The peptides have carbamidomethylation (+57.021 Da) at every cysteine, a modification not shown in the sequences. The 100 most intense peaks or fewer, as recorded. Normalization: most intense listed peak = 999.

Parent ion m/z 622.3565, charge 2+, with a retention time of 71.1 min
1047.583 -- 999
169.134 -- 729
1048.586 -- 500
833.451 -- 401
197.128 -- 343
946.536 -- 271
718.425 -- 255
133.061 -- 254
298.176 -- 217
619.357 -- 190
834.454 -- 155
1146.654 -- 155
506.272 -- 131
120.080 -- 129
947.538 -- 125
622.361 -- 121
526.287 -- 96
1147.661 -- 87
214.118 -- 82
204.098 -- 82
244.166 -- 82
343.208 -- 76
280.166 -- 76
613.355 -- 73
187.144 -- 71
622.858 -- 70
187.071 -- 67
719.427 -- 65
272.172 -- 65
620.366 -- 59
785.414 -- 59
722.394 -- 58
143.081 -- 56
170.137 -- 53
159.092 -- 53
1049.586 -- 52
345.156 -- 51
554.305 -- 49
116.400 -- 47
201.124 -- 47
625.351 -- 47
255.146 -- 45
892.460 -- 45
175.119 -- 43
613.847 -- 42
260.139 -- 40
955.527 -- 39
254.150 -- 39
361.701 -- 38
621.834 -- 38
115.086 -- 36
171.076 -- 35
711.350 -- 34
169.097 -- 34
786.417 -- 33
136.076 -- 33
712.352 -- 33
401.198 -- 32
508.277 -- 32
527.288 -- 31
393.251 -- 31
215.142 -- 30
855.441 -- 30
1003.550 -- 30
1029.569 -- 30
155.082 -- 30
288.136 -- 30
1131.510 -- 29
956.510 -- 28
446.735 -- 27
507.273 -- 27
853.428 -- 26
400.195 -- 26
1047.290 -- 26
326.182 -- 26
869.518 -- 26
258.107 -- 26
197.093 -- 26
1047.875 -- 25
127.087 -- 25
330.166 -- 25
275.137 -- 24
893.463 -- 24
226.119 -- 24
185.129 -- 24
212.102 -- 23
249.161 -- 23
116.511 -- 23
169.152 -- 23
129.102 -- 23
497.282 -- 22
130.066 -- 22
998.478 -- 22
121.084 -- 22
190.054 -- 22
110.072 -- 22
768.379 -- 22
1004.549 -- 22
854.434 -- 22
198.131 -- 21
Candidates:
#1 PVTLDVLYAPR [very strong, 99%]
PTMs: none | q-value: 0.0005 | Source protein: Sialic acid binding Ig like lectin 1 (Siglec1, A0ABK0M248)
Ions assigned: 175.119 [y1 +R], 272.172 [y2 +P], 343.208 [y3 +A], 506.272 [y4 +Y], 619.357 [y5 +L], 718.425 [y6 +V], 833.451 [y7 +D], 946.536 [y8 +L], 1047.583 [y9 +T], 1146.654 [y10 +V], 197.128 [b2 +PV], 298.176 [b3 +T], 526.287 [b5 +LD], 625.351 [b6 +V], 255.146 [y2-NH3], 326.182 [y3-NH3], 1029.569 [y9-H2O], 280.166 [b3-H2O], 393.251 [b4-H2O], 508.277 [b5-H2O], 169.134 [a2], 613.355 [prec-H2O++], 613.847 [prec-NH3++], 169.097 [AP internal], 201.124 [VT internal], 330.166 [TLD internal], 136.076 [imm(Y)], 170.137 [a2 iso1], 198.131 [b2 iso1], 507.273 [y4 iso1], 527.288 [b5 iso1], 620.366 [y5 iso1], 719.427 [y6 iso1], 834.454 [y7 iso1], 947.538 [y8 iso1], 1048.586 [y9 iso1], 1049.586 [y9 iso2], 1147.661 [y10 iso1]

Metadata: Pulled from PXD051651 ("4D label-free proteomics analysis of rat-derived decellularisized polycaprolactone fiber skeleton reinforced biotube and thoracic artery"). The sample analysed here came from Rattus norvegicus. Recorded for this sample: material: decellularized polycaprolactone fiber reinforced biotube. Peptides were generated by digestion with trypsin. The mass spectrometer used was Orbitrap Fusion, with HCD as the fragmentation method.